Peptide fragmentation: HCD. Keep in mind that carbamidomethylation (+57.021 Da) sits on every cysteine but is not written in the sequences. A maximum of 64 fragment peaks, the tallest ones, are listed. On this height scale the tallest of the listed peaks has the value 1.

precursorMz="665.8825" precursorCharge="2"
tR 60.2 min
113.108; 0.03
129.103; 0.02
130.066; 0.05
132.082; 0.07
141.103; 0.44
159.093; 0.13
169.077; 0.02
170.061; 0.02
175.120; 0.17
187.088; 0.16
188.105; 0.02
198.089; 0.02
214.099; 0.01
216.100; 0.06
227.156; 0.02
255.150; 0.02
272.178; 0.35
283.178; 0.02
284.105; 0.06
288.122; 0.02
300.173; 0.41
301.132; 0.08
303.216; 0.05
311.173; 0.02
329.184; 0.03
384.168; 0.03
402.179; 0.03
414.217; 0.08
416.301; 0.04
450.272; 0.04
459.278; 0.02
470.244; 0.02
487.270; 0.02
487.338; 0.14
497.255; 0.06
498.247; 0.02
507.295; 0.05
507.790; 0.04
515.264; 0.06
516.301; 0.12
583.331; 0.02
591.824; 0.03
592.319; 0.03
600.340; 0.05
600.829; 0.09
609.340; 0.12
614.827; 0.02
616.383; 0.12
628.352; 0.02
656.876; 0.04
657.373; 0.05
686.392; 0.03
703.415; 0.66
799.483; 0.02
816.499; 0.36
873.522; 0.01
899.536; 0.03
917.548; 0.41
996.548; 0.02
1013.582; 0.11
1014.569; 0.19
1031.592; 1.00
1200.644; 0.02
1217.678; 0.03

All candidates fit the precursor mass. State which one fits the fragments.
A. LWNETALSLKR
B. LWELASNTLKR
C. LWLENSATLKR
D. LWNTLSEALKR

D, i.e. LWNTLSEALKR. Count the b and y ions that match: 11 for A, 8 for B, 8 for C and 17 for D.

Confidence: 99%
Assigned peaks:
- 159.09: immonium W
- 175.12: y1
- 188.11: int. NT-CO
- 198.09: int. NT-H2O
- 216.10: int. NT
- 272.18: a2
- 288.12: int. SEA
- 300.17: b2
- 301.13: int. WN
- 303.22: y2
- 311.17: int. NTL-H2O
- 329.18: int. NTL
- 384.17: int. WNT-H2O
- 402.18: int. WNT
- 414.22: b3
- 416.30: y3
- 450.27: y8-H2O^2
- 459.28: y8^2
- 487.27: a4
- 487.34: y4
- 497.26: b4-H2O
- 507.30: y9-H2O^2
- 507.79: y9-NH3^2
- 515.26: b4
- 516.30: y9^2
- 600.34: y10-H2O^2
- 600.83: y10-NH3^2
- 609.34: y10^2
- 616.38: y5
- 628.35: b5
- 656.88: precursor-H2O^2
- 657.37: precursor-NH3^2
- 686.39: y6-NH3
- 703.42: y6
- 816.50: y7
- 899.54: y8-H2O
- 917.55: y8
- 1013.58: y9-H2O
- 1014.57: y9-NH3
- 1031.59: y9
- 1200.64: y10-NH3
- 1217.68: y10